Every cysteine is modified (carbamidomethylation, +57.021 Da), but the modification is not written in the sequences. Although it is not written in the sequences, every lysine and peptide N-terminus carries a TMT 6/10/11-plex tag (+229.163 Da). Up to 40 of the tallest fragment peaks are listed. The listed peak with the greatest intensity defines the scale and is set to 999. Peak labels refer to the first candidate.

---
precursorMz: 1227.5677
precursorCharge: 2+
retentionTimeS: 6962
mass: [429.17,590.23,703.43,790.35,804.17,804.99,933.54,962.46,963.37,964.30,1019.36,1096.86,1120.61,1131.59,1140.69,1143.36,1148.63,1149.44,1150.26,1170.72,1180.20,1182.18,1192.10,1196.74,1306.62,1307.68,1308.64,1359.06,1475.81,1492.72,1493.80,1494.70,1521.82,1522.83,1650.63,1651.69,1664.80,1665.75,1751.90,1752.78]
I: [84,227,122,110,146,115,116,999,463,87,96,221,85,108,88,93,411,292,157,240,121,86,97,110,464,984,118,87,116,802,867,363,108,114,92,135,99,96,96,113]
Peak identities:
m/z 933.54: y7
m/z 1306.62: y10
m/z 1492.72: y12
m/z 1664.80: y14
m/z 1751.90: y15
m/z 590.23: b3
m/z 703.43: b4
m/z 790.35: b5
m/z 962.46: b7
m/z 1019.36: b8
m/z 1148.63: b9
m/z 1521.82: b12
m/z 1650.63: b13
m/z 1475.81: y12-NH3
m/z 1131.59: b9-NH3
m/z 1120.61: a9
m/z 804.17: y6 or y13++
m/z 963.37: b7 13C
m/z 1149.44: b9 13C
m/z 1522.83: b12 13C
m/z 1665.75: y14 13C
m/z 1752.78: y15 13C
Possible peptides:
- Q[+0.9840]ACLSGDGEPLYESCPVWR: 95%
Chemical formula: C103[13C]4H161N26[15N]O35S2
Calculated mass: 2453.1194 Da
Precursor error: +0.6 ppm
Share of listed intensity explained: 57%
Bonds covered: 8 of 18
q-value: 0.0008
Protein match: CRE-TAG-53 protein (PAPYR_2922, A0ABQ8UND7)
Measured neutral mass: 2453.121 Da

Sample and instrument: Sampled organism(s): Paratrimastix pyriformis. Sample conditions: material: cells; tmt channels: differential centrifugation subcellular fractions (LOPIT). Proteins were subjected to digestion with trypsin. Measured on Orbitrap Fusion (CID). Expect fragment mass errors of up to 0.5 m/z.